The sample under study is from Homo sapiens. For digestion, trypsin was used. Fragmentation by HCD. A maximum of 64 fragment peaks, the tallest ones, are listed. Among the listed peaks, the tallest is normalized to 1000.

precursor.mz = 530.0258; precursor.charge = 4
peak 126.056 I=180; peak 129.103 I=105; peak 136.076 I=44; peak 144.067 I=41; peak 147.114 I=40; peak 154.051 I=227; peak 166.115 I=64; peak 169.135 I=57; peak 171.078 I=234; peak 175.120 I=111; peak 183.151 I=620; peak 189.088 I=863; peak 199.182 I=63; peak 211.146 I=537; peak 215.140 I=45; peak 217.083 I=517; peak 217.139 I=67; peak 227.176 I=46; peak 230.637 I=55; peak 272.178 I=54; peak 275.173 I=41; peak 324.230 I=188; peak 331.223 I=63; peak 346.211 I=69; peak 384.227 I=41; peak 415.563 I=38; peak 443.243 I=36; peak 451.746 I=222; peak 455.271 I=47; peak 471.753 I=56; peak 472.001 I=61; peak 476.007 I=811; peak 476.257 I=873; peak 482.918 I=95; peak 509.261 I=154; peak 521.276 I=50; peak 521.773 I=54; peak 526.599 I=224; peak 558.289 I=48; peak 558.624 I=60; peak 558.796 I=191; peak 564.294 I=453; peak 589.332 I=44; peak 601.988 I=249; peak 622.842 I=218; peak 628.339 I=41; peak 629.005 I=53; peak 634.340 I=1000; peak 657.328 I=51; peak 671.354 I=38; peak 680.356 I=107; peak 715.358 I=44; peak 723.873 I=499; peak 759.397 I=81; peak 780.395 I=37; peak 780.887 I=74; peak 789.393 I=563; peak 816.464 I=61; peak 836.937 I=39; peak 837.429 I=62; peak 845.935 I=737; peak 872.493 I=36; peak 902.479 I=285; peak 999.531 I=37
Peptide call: SEPLLMSDKVDANKEERR
Confidence: 0.99
Modified residues: none | Formula: C87H149N27O32S | Precursor error: +7.5 ppm | Share of listed intensity explained: 84% | Cleavages seen: 13 of 17 | Protein: Protocadherin gamma-A5 (PCDHGA5, Q9Y5G8) | Organism: Homo sapiens | Precursor neutral mass: 2116.074 Da
Matched peaks: 166.115 -> y2(2+), 175.120 -> y1, 183.151 -> PL-28 internal, 189.088 -> a2, 199.182 -> LL-28 internal, 211.146 -> PL internal, 217.083 -> b2, 227.176 -> LL internal, 230.637 -> y3(2+), 324.230 -> PLL internal, 331.223 -> y2, 415.563 -> y10(3+), 443.243 -> y3-17, 451.746 -> y7(2+), 455.271 -> PLLM internal, 476.007 -> y16(4+), 476.257 -> y16(4+) isotope, 482.918 -> y12(3+), 509.261 -> y8(2+), 526.599 -> y13(3+), 558.796 -> y9(2+), 564.294 -> y14(3+), 601.988 -> y15(3+), 622.842 -> y10(2+), 634.340 -> y16(3+), 657.328 -> PLLMSD internal, 671.354 -> b6, 680.356 -> y11(2+), 715.358 -> y12-17(2+), 723.873 -> y12(2+), 780.395 -> y13-18(2+), 780.887 -> y13-17(2+), 789.393 -> y13(2+), 836.937 -> y14-18(2+), 837.429 -> y14-17(2+), 845.935 -> y14(2+), 902.479 -> y7